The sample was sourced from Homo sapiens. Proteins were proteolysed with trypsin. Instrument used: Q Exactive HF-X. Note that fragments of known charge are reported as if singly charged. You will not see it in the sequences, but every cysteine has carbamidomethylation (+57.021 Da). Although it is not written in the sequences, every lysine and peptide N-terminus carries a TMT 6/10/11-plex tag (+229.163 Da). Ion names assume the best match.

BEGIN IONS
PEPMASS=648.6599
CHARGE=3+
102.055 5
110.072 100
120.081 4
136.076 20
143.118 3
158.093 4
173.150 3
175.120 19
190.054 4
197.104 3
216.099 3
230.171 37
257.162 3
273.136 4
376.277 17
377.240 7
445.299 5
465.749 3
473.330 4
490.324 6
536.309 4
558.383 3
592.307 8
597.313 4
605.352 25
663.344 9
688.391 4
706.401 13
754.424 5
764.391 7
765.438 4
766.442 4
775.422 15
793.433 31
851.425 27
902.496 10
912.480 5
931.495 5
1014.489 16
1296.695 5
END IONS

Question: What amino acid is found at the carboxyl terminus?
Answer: Arginine, written R.

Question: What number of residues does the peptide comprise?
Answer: 16 residues.

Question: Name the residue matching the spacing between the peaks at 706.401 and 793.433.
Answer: The distance between the peaks is 87.032, which fits the residue mass of serine (S), 87.032.

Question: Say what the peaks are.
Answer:
ion	m/z
imm H	110.072
tag ion	230.171
b5	793.433
y9	851.425
b3	605.352
imm Y	136.076
y1	175.120
y10	1014.489
b5-H2O	775.422
b4	706.401
y7	663.344
y6	592.307
b1	377.240
y8	764.391
b2	490.324
b6-H2O	912.480
b4-H2O	688.391
imm F	120.081
y1-NH3	158.093
a5	765.438
internal AGS	216.099
b6 2+	465.749
y2-NH3	257.162

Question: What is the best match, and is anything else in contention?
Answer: FLDTSHYSTAGSSSVR [99%]

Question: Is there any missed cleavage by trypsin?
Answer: No missed sites.

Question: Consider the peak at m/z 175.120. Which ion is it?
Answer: The peak at m/z 175.120 belongs to y1, i.e. the last residue (R), charge 1+.